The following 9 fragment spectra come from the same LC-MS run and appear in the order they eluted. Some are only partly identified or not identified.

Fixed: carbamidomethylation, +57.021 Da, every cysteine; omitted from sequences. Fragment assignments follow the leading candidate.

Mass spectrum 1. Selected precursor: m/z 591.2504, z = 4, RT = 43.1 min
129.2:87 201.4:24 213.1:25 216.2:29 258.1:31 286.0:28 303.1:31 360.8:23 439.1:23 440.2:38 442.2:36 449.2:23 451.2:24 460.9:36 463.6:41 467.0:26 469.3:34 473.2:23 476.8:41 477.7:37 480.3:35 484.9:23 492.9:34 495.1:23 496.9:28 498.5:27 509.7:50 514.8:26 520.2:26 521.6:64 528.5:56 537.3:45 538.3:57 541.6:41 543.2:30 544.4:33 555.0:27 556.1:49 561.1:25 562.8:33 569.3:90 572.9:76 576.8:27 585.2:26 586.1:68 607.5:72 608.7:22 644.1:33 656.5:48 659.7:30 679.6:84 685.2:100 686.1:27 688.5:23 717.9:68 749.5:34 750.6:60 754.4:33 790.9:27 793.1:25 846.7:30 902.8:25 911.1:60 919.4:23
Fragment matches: 303.1 = y2 +QR, 569.3 = y4 +HE, 754.4 = y6 +GK, 521.6 = y9²⁺ +DTA, 586.1 = y10²⁺ +E, 750.6 = y18³⁺, 537.3 = b4, 520.2 = b4-NH3, 576.8 = y10-H2O²⁺ or y15-H3PO4³⁺
Likeliest peptide: IS(+79.97)KQETS(+79.97)EEEDTAGKHEQR
Certainty: 0.40
Other possibilities: ISKQETS(+79.97)EEEDT(+79.97)AGKHEQR (0.15); IS(+79.97)KQET(+79.97)SEEEDTAGKHEQR (0.15); ISKQET(+79.97)S(+79.97)EEEDTAGKHEQR (0.10); something unlisted (0.20)
Positional isomers that this scan does not fully resolve.
From protein: Protein HOS4 (HOS4, P40480)

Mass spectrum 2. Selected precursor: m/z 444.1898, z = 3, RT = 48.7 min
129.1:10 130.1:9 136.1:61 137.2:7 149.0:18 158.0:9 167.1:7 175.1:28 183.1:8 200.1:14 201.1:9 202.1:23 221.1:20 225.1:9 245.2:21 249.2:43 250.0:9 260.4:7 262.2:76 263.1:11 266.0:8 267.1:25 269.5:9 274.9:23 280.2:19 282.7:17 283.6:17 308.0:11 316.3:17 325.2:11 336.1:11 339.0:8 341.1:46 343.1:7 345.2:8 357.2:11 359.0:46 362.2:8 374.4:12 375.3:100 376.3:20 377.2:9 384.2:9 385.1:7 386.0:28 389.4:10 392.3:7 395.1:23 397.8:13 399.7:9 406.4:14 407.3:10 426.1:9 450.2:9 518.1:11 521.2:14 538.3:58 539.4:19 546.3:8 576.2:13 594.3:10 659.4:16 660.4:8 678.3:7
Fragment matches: 175.1 = y1 +R, 262.2 = y2 +S, 375.3 = y3 +I, 538.3 = y4 +Y, 267.1 = b2 +EH, 245.2 = y2-NH3, 357.2 = y3-H2O, 678.3 = y6-H2O, 249.2 = b2-H2O, 336.1 = b3-H2O, 450.2 = b4-H2O, 594.3 = b6-H3PO4, 136.1 = Imm-Y, 376.3 = y3+i, 539.4 = y4+i
Likeliest peptide: EHSNS(+79.97)GTYISR
Certainty: 0.50
Other possibilities: EHS(+79.97)NSGTYISR (0.40); EHSNSGT(+79.97)YISR (0.05)
Positional isomers that this scan does not fully resolve.
From protein: Protein PAL1 (PAL1, Q05518)

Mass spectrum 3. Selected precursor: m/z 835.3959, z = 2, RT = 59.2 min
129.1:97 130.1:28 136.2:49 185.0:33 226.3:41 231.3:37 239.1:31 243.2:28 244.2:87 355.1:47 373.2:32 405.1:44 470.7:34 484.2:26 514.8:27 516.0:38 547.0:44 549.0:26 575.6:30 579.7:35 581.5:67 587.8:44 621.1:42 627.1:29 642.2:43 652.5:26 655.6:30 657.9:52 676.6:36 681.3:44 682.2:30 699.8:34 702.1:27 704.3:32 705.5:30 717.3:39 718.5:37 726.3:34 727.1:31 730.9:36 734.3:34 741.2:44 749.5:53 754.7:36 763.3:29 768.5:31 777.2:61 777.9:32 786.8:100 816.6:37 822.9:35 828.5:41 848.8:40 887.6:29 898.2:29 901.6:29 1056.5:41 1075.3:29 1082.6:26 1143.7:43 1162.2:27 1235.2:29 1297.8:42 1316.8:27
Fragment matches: 244.2 = y2 +PK, 373.2 = y3 +E, 777.2 = y7, 621.1 = y11²⁺, 516.0 = b5, 726.3 = b7 +PL, 129.1 = y1-H2O, 484.2 = y4-H2O, 1056.5 = y10-H3PO4, 239.1 = b2-H2O, 786.8 = prec-H3PO4²⁺
Likeliest peptide: KQTASPLS(+79.97)SSTEEPK
Certainty: 0.60
Other possibilities: KQTASPLSSST(+79.97)EEPK (0.15); KQTASPLSS(+79.97)STEEPK (0.15); KQTASPLSSS(+79.97)TEEPK (0.10)
Positional isomers that this scan does not fully resolve.
From protein: Cruciform DNA-recognizing protein 1 (CRP1, P38845)

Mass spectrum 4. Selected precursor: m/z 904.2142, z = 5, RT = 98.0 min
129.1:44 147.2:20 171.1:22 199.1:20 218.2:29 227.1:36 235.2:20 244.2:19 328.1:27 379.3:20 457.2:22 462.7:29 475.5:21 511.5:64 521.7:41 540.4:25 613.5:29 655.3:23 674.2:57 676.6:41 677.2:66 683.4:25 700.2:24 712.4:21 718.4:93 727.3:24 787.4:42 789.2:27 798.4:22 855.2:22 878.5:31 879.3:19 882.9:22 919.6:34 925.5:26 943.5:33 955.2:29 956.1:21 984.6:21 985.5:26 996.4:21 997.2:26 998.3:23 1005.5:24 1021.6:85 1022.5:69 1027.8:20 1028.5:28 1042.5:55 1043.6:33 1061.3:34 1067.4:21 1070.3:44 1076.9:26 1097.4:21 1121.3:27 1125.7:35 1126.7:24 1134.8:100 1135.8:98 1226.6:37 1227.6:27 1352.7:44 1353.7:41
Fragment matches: 147.2 = y1 +K, 218.2 = y2 +A, 475.5 = y4 +EQ, 674.2 = y6 +AQ, 787.4 = y7 +L, 462.7 = y8²⁺ +H, 1021.6 = y9 +P, 511.5 = y9²⁺, 1352.7 = y12 +PSF, 727.3 = y13²⁺ +T, 878.5 = y16²⁺ +STN, 1076.9 = y20²⁺, 718.4 = y20³⁺, 683.4 = b5, 798.4 = b6 +D, 129.1 = y1-H2O, 227.1 = b2-H3PO4, 700.2 = b6-H3PO4, 943.5 = b8-H3PO4, 1042.5 = b9-H3PO4, 919.6 = b16-H3PO4²⁺, 955.2 = b17-H3PO4²⁺, 1005.5 = b18-H3PO4²⁺, 1070.3 = b19-H3PO4²⁺, 1134.8 = b20-H3PO4²⁺, 655.3 = a5, 328.1 = b3-H3PO4 or y3-H2O, 457.2 = b4-H3PO4 or y4-H2O, 855.2 = b15-H3PO4²⁺ or b23-H3PO4³⁺, 1022.5 = y9+i, 1043.6 = b9-H3PO4+i, 1353.7 = y12+i
Likeliest peptide: (+42.01)-S(+79.97)DTEKDKDVPMVDSHEATEEPPTTSTNTPSFPHLAQEQAK
Certainty: 0.65
Other possibilities: (+42.01)-SDT(+79.97)EKDKDVPMVDSHEATEEPPTTSTNTPSFPHLAQEQAK (0.30)
Positional isomers that this scan does not fully resolve.
From protein: Chromatin structure-remodeling complex protein RSC8 (RSC8, P43609)

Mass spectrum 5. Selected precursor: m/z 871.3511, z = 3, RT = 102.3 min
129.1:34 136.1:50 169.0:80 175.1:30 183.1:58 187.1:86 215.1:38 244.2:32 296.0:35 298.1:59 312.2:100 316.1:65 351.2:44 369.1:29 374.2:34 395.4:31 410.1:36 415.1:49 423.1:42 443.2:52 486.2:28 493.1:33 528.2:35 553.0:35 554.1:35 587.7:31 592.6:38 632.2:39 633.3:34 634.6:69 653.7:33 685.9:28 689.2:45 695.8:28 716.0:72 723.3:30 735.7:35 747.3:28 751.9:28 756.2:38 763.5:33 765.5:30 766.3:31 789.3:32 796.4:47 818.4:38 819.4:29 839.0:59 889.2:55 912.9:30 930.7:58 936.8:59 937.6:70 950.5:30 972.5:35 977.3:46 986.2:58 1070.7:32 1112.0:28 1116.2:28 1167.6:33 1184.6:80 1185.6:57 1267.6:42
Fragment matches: 374.2 = y3 +ARK, 632.2 = y5 +EE, 747.3 = y6 +D, 818.4 = y7 +A, 889.2 = y8 +A, 936.8 = y15²⁺, 187.1 = b2 +EG, 316.1 = b3 +E, 415.1 = b4 +V, 129.1 = y1-H2O, 486.2 = y4-NH3, 972.5 = y9-H3PO4, 1184.6 = b21-H3PO4²⁺, 839.0 = prec-H3PO4³⁺, 136.1 = Imm-Y
Likeliest peptide: EGEVEPVDMYT(+79.97)PDT(+79.97)AADEEARK
Certainty: 0.80
Other possibilities: EGEVEPVDMY(+79.97)TPDT(+79.97)AADEEARK (0.15)
Positional isomers that this scan does not fully resolve.
From protein: Pheromone alpha factor receptor (STE2, D6VTK4)

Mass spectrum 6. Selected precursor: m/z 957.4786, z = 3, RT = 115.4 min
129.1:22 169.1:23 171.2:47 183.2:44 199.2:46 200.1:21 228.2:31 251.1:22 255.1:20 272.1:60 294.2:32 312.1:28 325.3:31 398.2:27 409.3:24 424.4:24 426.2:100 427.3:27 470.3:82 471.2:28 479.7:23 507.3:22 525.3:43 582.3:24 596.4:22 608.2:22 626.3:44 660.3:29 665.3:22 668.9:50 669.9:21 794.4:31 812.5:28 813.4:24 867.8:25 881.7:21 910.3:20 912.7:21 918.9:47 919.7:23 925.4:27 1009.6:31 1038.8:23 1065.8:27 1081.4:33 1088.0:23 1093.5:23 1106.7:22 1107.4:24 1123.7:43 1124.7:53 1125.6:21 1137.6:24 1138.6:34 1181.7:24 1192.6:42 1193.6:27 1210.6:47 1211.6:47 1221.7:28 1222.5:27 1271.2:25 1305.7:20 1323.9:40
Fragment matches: 272.1 = y2 +PR, 470.3 = y4 +PT, 910.3 = y8, 1009.6 = y9 +V, 1124.7 = y10 +D, 1221.7 = y11 +P, 1088.0 = y20²⁺, 199.2 = b2 +TP, 312.1 = b3 +L, 426.2 = b4 +N, 525.3 = b5 +V, 668.9 = b13²⁺, 255.1 = y2-NH3, 812.5 = y8-H3PO4, 1107.4 = y10-NH3, 1210.6 = y12-H3PO4, 1271.2 = y24-H2O²⁺, 294.2 = b3-H2O, 409.3 = b4-NH3, 507.3 = b5-H2O, 608.2 = b6-H2O, 1181.7 = b12-H2O, 171.2 = a2, 626.3 = b6 or y6-H3PO4, 427.3 = b4+i, 471.2 = y4+i, 1125.6 = y10+i
Likeliest peptide: TPLNVTAVDNSSHLISPDVSVSS(+79.97)PTPR
Certainty: 0.70
Other possibilities: TPLNVTAVDNSSHLISPDVSVS(+79.97)SPTPR (0.15); TPLNVTAVDNSSHLISPDVS(+79.97)VSSPTPR (0.10)
Positional isomers that this scan does not fully resolve.
From protein: E3 SUMO-protein ligase SIZ1 (SIZ1, Q04195)

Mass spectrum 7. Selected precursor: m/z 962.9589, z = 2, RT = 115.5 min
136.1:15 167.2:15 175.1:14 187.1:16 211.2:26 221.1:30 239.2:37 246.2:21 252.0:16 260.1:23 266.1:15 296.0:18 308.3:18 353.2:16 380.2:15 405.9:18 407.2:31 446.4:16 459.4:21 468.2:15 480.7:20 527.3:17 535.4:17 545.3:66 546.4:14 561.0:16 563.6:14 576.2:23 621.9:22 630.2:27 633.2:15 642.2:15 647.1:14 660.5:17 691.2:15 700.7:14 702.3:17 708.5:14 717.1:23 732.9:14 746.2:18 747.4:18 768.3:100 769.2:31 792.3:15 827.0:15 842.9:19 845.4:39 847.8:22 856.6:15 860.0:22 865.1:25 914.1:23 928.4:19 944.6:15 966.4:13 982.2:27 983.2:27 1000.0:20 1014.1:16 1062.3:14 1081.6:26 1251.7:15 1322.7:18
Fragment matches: 175.1 = y1 +R, 246.2 = y2 +A, 545.3 = y5 +PTT, 647.1 = y12²⁺, 239.2 = b2 +HT, 576.2 = b5 +S(+79.97)VA, 633.2 = b6 +G, 746.2 = b7 +L, 845.4 = b8 +V, 527.3 = y5-H2O, 768.3 = y8-H3PO4, 1081.6 = y11-H3PO4, 1251.7 = y13-H3PO4, 1322.7 = y14-H3PO4, 221.1 = b2-H2O, 407.2 = b4-H3PO4, 535.4 = b6-H3PO4, 928.4 = b9-H2O, 827.0 = b17-H3PO4²⁺, 914.1 = prec-H3PO4²⁺, 546.4 = y5+i, 769.2 = y8-H3PO4+i
Likeliest peptide: HTS(+79.97)VAGLVTIPGS(+79.97)PTTAR
Certainty: 0.90
Matched intensity: 44%
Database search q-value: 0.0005
From protein: Serine/threonine-protein kinase KIN4 (KIN4, Q01919)

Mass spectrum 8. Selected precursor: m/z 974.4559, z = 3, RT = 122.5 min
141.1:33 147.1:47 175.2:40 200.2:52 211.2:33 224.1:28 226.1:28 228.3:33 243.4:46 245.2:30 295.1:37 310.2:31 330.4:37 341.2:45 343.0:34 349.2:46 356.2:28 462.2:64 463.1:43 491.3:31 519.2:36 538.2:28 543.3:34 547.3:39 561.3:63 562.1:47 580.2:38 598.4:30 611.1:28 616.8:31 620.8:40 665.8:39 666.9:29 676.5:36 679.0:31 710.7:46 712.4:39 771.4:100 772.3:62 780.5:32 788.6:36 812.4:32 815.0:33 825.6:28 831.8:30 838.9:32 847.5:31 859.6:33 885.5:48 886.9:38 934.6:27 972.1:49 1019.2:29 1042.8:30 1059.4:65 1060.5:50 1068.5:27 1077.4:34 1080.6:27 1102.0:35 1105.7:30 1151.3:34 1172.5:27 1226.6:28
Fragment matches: 147.1 = y1 +K, 349.2 = y3 +SD, 462.2 = y4 +L, 561.3 = y5 +V, 771.4 = y7 +PI, 885.5 = y8 +N, 1059.4 = y10 +SS, 825.6 = b14²⁺, 341.2 = b4-H3PO4, 1019.2 = b9 or b18²⁺, 1172.5 = b21-NH3²⁺ or b21-H2O²⁺, 772.3 = y7+i, 1060.5 = y10+i
Likeliest peptide: ATS(+79.97)VSTS(+79.97)PKLEEQMNVSSNPIVLSDK
Certainty: 0.25
Other possibilities: ATSVS(+79.97)TS(+79.97)PKLEEQMNVSSNPIVLSDK (0.20); AT(+79.97)SVSTS(+79.97)PKLEEQMNVSSNPIVLSDK (0.15); ATSVST(+79.97)S(+79.97)PKLEEQMNVSSNPIVLSDK (0.10); something unlisted (0.30)
Positional isomers that this scan does not fully resolve.

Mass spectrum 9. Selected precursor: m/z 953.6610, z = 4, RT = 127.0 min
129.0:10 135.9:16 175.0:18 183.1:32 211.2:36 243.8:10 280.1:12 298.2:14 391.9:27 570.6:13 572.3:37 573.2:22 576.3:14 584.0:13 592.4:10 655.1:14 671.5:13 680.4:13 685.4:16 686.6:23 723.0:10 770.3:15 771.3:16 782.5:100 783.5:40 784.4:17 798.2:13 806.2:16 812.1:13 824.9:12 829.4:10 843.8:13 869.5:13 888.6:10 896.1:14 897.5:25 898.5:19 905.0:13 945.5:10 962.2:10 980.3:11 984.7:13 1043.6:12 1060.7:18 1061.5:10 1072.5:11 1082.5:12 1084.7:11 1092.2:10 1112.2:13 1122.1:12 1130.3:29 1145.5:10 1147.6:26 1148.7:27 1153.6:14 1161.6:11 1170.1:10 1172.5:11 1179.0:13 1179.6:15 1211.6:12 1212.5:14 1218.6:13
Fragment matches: 175.0 = y1 +R, 685.4 = y6, 782.5 = y7 +P, 391.9 = y7²⁺, 897.5 = y8 +D, 1060.7 = y9 +Y, 1147.6 = y10 +S, 770.3 = b7-H3PO4, 980.3 = b8-NH3, 680.4 = b12-H3PO4²⁺, 1179.0 = b21-H3PO4²⁺, 572.3 = y5 or b5, 135.9 = Imm-Y, 783.5 = y7+i
Likeliest peptide: SREAQS(+79.97)EESEDEESGS(+79.97)KENGEPLSYDPLGNLIR
Certainty: 0.15
Other possibilities: SREAQS(+79.97)EESEDEES(+79.97)GSKENGEPLSYDPLGNLIR (0.15); S(+79.97)REAQSEESEDEESGS(+79.97)KENGEPLSYDPLGNLIR (0.15); S(+79.97)REAQSEESEDEES(+79.97)GSKENGEPLSYDPLGNLIR (0.10); something unlisted (0.45)
Positional isomers that this scan does not fully resolve.

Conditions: The origin of the sample is Saccharomyces cerevisiae. The study examines how the TORC1 regulators Ait1, Gcn2 and SEAC/GATOR tune TORC1 signalling in budding yeast as cells shift from glutamine to proline medium and then to complete nitrogen starvation. Phosphoproteomics, with total protein measured from the enrichment flow-through, is compared across mutant strains and nitrogen conditions. Protease: trypsin. Analysis was carried out on Orbitrap Fusion Lumos. Fragments were measured at unit resolution, so match them within 0.5 m/z.